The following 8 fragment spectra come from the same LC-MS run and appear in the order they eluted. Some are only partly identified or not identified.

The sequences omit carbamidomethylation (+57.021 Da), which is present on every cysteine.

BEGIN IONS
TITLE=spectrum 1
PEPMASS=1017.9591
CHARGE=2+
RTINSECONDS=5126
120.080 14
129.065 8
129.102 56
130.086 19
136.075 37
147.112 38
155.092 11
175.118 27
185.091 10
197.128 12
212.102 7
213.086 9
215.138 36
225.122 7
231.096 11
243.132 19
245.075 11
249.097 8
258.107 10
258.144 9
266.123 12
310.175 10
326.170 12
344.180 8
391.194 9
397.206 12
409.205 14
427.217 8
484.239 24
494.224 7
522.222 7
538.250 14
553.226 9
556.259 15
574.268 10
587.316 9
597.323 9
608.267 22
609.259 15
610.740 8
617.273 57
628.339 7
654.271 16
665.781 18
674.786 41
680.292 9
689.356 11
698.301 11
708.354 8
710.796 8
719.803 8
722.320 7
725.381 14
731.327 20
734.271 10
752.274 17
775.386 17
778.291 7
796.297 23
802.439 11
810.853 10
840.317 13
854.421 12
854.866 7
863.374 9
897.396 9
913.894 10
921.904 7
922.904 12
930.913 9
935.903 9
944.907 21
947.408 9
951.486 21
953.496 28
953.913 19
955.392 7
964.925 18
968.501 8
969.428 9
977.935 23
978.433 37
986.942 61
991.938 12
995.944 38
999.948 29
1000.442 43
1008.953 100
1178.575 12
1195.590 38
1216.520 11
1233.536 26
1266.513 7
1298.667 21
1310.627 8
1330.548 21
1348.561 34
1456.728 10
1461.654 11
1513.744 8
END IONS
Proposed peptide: ELTTEIDNNIEQISSYK plus a calcium ion in place of two protons (+37.947 Da), site not determined
Match confidence: fairly confident, 90%
Not ruled out: n/a
Precursor neutral mass: 2033.904 Da
Peak annotations: 147.112 = y_1 | 310.175 = y_2 | 397.206 = y_3 | 484.239 = y_4 | 597.323 = y_5 | 725.381 = y_6 | 854.421 = y_7 | 1195.590 = y_10 | 1348.561 = y_11 | 674.786 = y_11++ | 1461.654 = y_12 | 731.327 = y_12++ | 243.132 = b_2 | 344.180 = b_3 | 574.268 = b_5 | 129.102 = y_1-H2O | 130.086 = y_1-NH3 | 708.354 = y_6-NH3 | 1178.575 = y_10-NH3 | 1330.548 = y_11-H2O | 665.781 = y_11-H2O++ | 722.320 = y_12-H2O++ | 225.122 = b_2-H2O | 326.170 = b_3-H2O | 427.217 = b_4-H2O | 556.259 = b_5-H2O | 215.138 = a_2 | 1008.953 = p-H2O++ | 136.075 = imm Y

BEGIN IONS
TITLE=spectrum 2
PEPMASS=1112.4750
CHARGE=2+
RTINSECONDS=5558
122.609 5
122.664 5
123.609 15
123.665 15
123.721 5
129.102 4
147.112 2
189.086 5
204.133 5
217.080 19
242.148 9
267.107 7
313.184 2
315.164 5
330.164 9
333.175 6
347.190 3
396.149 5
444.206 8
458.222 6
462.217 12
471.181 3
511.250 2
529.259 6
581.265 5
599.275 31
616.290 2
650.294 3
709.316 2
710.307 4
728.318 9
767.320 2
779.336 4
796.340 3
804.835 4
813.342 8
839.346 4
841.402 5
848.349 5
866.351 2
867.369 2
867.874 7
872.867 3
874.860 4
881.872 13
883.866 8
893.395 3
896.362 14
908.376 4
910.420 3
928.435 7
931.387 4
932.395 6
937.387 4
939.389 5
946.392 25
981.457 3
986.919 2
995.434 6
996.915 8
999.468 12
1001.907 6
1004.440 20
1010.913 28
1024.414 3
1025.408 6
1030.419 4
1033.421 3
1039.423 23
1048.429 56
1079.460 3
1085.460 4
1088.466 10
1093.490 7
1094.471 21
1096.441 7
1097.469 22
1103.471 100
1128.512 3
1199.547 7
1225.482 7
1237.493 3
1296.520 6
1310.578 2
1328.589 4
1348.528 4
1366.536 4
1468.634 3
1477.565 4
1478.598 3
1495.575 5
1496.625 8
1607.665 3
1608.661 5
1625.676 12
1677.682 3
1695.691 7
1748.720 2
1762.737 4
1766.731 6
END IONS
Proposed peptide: SELQASLEEAEASLEHEEGK + a calcium ion in place of two protons (+37.947 Da) (site open)
Match confidence: fairly confident, 90%
Not ruled out: n/a
Precursor neutral mass: 2222.935 Da
Peak annotations: 147.112 = y_1 | 204.133 = y_2 | 333.175 = y_3 | 462.217 = y_4 | 599.275 = y_5 | 728.318 = y_6 | 841.402 = y_7 | 928.435 = y_8 | 999.468 = y_9 | 1128.512 = y_10 | 1199.547 = y_11 | 1328.589 = y_12 | 1495.575 = y_13 | 1608.661 = y_14 | 804.835 = y_14++ | 1695.691 = y_15 | 848.349 = y_15++ | 1766.731 = y_16 | 883.866 = y_16++ | 1004.440 = y_18++ | 217.080 = b_2 | 330.164 = b_3 | 458.222 = b_4 | 529.259 = b_5 | 616.290 = b_6 | 896.362 = b_8 | 1025.408 = b_9 | 1096.441 = b_10 | 1225.482 = b_11 | 1296.520 = b_12 | 1496.625 = b_14 | 1625.676 = b_15 | 1762.737 = b_16 | 881.872 = b_16++ | 946.392 = b_17++ | 1010.913 = b_18++ | 1039.423 = b_19++ | 129.102 = y_1-H2O | 315.164 = y_3-H2O | 444.206 = y_4-H2O | 581.265 = y_5-H2O | 710.307 = y_6-H2O | 910.420 = y_8-H2O | 981.457 = y_9-H2O | 1310.578 = y_12-H2O | 1477.565 = y_13-H2O | 1677.682 = y_15-H2O | 839.346 = y_15-H2O++ | 1748.720 = y_16-H2O | 874.860 = y_16-H2O++ | 939.389 = y_17-NH3++ | 995.434 = y_18-H2O++ | 511.250 = b_5-H2O | 1366.536 = b_13-NH3 | 1607.665 = b_15-H2O | 872.867 = b_16-H2O++ | 937.387 = b_17-H2O++ | 1001.907 = b_18-H2O++ | 1030.419 = b_19-H2O++ | 189.086 = a_2 | 1468.634 = a_14 | 1103.471 = p-H2O++ | 242.148 = LQ internal | 267.107 = EH internal | 313.184 = LQA internal | 396.149 = EHE internal

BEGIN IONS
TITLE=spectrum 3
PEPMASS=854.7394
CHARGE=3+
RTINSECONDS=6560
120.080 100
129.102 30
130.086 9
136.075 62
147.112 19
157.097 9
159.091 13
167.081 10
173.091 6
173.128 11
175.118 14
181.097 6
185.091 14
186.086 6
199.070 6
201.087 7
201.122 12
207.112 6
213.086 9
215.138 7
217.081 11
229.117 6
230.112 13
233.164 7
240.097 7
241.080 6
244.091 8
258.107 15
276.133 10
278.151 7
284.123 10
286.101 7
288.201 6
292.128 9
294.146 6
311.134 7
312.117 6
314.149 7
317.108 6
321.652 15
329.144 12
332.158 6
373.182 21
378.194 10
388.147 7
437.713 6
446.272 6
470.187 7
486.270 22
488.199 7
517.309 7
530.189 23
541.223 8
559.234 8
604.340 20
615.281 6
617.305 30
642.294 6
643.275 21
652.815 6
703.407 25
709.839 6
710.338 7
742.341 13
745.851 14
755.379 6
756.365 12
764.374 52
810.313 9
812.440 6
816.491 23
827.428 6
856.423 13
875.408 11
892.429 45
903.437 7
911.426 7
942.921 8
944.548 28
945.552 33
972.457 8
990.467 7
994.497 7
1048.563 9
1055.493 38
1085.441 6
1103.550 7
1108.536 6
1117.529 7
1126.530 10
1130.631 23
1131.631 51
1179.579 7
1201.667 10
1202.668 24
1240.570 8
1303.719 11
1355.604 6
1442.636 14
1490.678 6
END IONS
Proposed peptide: QEAPPHIFSISDNAYQFMLTD[Dehydrated]R
Match confidence: tentative, 55%
Not ruled out: QEAPPHIFSISDNAYQFMLT[Dehydrated]DR [doubtful, 30%]
These differ only in where the modification sits.
Precursor neutral mass: 2561.196 Da
Peak annotations (top candidate): 175.118 = y_1 | 373.182 = y_3 | 486.270 = y_4 | 617.305 = y_5 | 764.374 = y_6 | 892.429 = y_7 | 1055.493 = y_8 | 1126.530 = y_9 | 1240.570 = y_10 | 1355.604 = y_11 | 1442.636 = y_12 | 1117.529 = y_19++ | 258.107 = b_2 | 329.144 = b_3 | 875.408 = y_7-NH3 | 437.713 = y_7-H2O++ | 240.097 = b_2-H2O | 241.080 = b_2-NH3 | 311.134 = b_3-H2O | 312.117 = b_3-NH3 | 642.294 = b_6-H2O | 643.275 = b_6-NH3 | 321.652 = b_6-H2O++ | 755.379 = b_7-H2O | 756.365 = b_7-NH3 | 378.194 = b_7-H2O++ | 903.437 = b_8-NH3 | 990.467 = b_9-NH3 | 1103.550 = b_10-NH3 | 652.815 = b_12-H2O++ | 709.839 = b_13-H2O++ | 1490.678 = b_14-NH3 | 745.851 = b_14-NH3++ | 230.112 = a_2 | 173.091 = EA-CO internal | 173.128 = SI-CO internal | 186.086 = NA internal | 199.070 = TD[Dehydrated] internal | 201.087 = EA internal | 201.122 = SI internal | 215.138 = LT internal | 276.133 = QF internal | 292.128 = YQ internal | 317.108 = SDN internal | 388.147 = SDNA internal | 120.080 = imm F | 136.075 = imm Y | 710.338 = b_13-H2O++ iso1

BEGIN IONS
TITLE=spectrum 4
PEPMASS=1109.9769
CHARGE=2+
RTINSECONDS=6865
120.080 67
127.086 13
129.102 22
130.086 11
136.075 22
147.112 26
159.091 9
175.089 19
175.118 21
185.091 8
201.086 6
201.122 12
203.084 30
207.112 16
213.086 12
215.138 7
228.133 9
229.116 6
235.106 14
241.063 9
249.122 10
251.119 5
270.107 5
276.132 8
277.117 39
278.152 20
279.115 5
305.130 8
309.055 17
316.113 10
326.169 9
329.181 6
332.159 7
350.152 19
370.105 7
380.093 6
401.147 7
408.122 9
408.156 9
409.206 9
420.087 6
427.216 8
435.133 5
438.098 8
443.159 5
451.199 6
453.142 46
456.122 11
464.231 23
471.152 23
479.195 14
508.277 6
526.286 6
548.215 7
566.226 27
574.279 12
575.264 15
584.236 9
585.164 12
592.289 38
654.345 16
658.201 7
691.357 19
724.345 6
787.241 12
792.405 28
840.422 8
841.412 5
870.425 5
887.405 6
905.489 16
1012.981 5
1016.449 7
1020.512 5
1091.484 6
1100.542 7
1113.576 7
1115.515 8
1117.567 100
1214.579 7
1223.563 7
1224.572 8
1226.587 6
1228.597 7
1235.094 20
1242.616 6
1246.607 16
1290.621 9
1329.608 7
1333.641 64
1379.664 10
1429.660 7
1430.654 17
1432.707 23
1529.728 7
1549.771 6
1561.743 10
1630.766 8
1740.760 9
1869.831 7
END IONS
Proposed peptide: AM[Oxidation]FECEVSEPDITVQWMK picked at isotope +3
Match confidence: fairly confident, 90%
Not ruled out: n/a
Theoretical neutral mass: 2214.9636 Da | Precursor neutral mass: 2217.939 Da (M+3 peak)
Peak annotations: 147.112 = y_1 | 278.152 = y_2 | 464.231 = y_3 | 592.289 = y_4 | 691.357 = y_5 | 792.405 = y_6 | 905.489 = y_7 | 1020.512 = y_8 | 1117.567 = y_9 | 1246.607 = y_10 | 1333.641 = y_11 | 1432.707 = y_12 | 1561.743 = y_13 | 129.102 = y_1-H2O | 130.086 = y_1-NH3 | 574.279 = y_4-H2O | 575.264 = y_4-NH3 | 1100.542 = y_9-NH3 | 1228.597 = y_10-H2O | 326.169 = PDI internal | 329.181 = TVQ internal | 427.216 = PDIT internal | 526.286 = PDITV internal | 654.345 = PDITVQ internal | 120.080 = imm F | 159.091 = imm W

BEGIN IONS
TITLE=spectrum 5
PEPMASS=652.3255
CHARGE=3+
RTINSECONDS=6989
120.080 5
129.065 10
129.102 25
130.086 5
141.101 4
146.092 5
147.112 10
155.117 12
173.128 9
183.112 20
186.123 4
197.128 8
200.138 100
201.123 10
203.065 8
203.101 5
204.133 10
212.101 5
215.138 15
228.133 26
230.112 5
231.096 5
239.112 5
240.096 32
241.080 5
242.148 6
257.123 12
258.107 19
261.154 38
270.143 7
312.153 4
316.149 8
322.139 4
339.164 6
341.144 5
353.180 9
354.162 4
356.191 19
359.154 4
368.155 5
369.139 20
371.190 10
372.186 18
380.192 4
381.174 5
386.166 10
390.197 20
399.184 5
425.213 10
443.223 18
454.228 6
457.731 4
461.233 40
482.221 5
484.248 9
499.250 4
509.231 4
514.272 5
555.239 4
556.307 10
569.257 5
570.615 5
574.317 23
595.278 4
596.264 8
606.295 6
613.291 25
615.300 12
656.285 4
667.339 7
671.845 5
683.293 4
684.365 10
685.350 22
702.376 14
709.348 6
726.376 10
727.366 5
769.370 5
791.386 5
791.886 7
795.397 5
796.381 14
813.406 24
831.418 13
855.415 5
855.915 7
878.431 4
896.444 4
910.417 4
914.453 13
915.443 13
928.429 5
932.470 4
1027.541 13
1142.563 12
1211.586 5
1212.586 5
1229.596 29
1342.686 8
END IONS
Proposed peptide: no reliable match
Precursor neutral mass: 1953.955 Da

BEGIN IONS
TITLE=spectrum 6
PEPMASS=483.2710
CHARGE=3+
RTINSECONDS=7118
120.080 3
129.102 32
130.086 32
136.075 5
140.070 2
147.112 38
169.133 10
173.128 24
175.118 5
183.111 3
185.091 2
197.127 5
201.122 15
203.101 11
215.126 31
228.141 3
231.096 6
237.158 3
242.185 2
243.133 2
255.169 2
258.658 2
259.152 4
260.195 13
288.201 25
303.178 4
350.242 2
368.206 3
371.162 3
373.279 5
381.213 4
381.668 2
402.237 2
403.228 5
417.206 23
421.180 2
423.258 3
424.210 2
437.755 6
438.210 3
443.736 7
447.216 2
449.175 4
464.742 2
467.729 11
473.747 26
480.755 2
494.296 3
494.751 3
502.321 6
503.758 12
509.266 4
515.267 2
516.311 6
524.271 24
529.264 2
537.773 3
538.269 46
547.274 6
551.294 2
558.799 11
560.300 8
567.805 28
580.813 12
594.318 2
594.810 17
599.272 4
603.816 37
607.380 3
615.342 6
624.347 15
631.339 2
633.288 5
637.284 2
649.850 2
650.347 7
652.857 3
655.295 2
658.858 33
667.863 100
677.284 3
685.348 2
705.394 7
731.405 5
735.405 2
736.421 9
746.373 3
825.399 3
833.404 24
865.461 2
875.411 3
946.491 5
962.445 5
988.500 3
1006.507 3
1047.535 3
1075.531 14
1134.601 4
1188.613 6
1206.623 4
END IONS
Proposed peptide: ISLPVIGLDELLK + a calcium ion in place of two protons (+37.947 Da) (site open)
Match confidence: fairly confident, 90%
Not ruled out: n/a
Precursor neutral mass: 1446.791 Da
Peak annotations: 147.112 = y_1 | 260.195 = y_2 | 373.279 = y_3 | 502.321 = y_4 | 655.295 = y_5 | 825.399 = y_7 | 1134.601 = y_10 | 567.805 = y_10++ | 624.347 = y_11++ | 667.863 = y_12++ | 201.122 = b_2 | 946.491 = b_9 | 1075.531 = b_10 | 1188.613 = b_11 | 129.102 = y_1-H2O | 130.086 = y_1-NH3 | 242.185 = y_2-H2O | 637.284 = y_5-H2O | 558.799 = y_10-H2O++ | 615.342 = y_11-H2O++ | 658.858 = y_12-H2O++ | 183.111 = b_2-H2O | 173.128 = a_2 | 1047.535 = a_10 | 633.288 = PVIGLD[Cation:Ca] internal

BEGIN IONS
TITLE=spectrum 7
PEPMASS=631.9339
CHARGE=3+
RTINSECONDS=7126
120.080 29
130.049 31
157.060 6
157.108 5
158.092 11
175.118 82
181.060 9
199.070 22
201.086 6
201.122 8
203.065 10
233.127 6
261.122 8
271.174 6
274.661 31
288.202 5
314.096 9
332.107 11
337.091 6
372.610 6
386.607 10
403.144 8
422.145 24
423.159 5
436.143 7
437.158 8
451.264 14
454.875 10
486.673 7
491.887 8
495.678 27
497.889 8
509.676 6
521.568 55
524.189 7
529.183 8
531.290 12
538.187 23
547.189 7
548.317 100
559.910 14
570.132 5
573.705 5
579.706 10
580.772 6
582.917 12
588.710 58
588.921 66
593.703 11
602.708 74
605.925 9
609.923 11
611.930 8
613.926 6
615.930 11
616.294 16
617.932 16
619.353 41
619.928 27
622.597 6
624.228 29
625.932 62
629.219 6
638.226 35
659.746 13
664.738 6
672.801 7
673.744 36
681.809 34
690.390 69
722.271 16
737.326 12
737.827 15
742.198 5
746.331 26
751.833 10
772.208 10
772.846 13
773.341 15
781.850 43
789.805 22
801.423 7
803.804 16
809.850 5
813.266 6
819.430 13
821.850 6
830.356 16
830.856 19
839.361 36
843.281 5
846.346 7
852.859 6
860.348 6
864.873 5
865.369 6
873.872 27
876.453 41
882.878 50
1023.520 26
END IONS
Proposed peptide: SS[Phospho]DAEMAVFGEAAPYLR
Match confidence: tentative, 50%
Not ruled out: S[Phospho]SDAEMAVFGEAAPYLR [doubtful, 30%]
These differ only in where the modification sits.
Precursor neutral mass: 1892.780 Da
Peak annotations (top candidate): 175.118 = y_1 | 288.202 = y_2 | 451.264 = y_3 | 548.317 = y_4 | 274.661 = y_4++ | 619.353 = y_5 | 690.390 = y_6 | 819.430 = y_7 | 876.453 = y_8 | 1023.520 = y_9 | 157.108 = y_1-H2O | 158.092 = y_1-NH3 | 271.174 = y_2-NH3 | 531.290 = y_4-NH3 | 801.423 = y_7-H2O | 157.060 = b_2-H3PO4 | 625.932 = p-H2O+++ | 120.080 = imm F

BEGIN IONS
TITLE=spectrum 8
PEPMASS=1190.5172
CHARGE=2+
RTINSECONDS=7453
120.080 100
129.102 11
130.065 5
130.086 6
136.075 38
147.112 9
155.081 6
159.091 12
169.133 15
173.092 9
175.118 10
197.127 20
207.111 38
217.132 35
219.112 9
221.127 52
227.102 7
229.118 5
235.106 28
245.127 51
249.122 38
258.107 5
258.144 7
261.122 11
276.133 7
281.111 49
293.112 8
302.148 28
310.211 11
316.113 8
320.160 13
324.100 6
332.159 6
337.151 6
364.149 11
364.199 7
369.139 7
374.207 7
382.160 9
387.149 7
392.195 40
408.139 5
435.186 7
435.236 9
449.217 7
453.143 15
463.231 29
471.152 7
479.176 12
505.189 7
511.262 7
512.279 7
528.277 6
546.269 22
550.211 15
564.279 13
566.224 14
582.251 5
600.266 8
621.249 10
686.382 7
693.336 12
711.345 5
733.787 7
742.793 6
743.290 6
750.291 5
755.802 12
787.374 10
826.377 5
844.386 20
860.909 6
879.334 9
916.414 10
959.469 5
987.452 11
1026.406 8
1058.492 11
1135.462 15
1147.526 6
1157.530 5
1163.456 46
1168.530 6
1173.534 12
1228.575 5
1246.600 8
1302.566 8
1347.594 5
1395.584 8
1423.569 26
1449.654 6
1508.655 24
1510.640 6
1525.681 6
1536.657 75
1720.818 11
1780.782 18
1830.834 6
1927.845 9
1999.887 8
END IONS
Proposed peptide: AYEDAAEEFHPYIPFFATFD
Match confidence: confident, 99%
Not ruled out: n/a
Theoretical neutral mass: 2379.0372 Da | Precursor neutral mass: 2379.020 Da | Peptide ends: one end was not made by the enzyme
Peak annotations: 281.111 = y_2 | 382.160 = y_3 | 600.266 = y_5 | 844.386 = y_7 | 1830.834 = y_15 | 235.106 = b_2 | 364.149 = b_3 | 479.176 = b_4 | 550.211 = b_5 | 621.249 = b_6 | 750.291 = b_7 | 879.334 = b_8 | 1026.406 = b_9 | 1163.456 = b_10 | 1423.569 = b_12 | 1536.657 = b_13 | 1780.782 = b_15 | 1927.845 = b_16 | 435.186 = y_4-H2O | 582.251 = y_5-H2O | 826.377 = y_7-H2O | 207.111 = a_2 | 1135.462 = a_10 | 1395.584 = a_12 | 1508.655 = a_13 | 258.107 = DAA internal | 302.148 = FAT-H2O internal | 316.113 = EDA internal | 320.160 = FAT internal | 374.207 = PYI internal | 387.149 = EDAA internal | 392.195 = PFF internal | 408.139 = YED internal | 463.231 = PFFA internal | 511.262 = HPYI internal | 564.279 = PFFAT internal | 711.345 = PFFATF internal | 120.080 = imm F | 136.075 = imm Y

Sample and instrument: The specimen is from Mus musculus. Sample conditions: strain: C57BL/6J; material: quadriceps muscle; extract: multiplexed kinase inhibitor bead enrichment. enzyme=trypsin. Run on Q Exactive HF, fragmented with HCD.